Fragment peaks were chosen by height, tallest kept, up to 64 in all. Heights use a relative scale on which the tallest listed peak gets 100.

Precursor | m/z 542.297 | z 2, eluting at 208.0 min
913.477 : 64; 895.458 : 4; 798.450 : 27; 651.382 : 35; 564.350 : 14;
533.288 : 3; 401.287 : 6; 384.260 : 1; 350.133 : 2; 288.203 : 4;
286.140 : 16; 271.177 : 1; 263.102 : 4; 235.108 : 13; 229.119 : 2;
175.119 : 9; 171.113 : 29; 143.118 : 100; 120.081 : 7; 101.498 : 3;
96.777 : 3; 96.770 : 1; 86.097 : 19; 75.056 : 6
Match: GIDFSYLLR (high, 99%)
Bond coverage: 7 of 8
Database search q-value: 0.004
Termini: one end was not made by the enzyme
Assignments: 86.097 is imm(L/I), 120.081 is imm(F), 143.118 is a2, 171.113 is b2, 175.119 is y1, 229.119 is int(ID), 235.108 is int(FS), 263.102 is int(DF), 271.177 is y2-NH3, 286.140 is b3, 288.203 is y2, 350.133 is int(DFS), 384.260 is y3-NH3, 401.287 is y3, 533.288 is prec-H2O^2+, 564.350 is y4, 651.382 is y5, 798.450 is y6, 913.477 is y7

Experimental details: Digested with trypsin. The peptide ions were fragmented by HCD; the mass spectrometer was Q Exactive.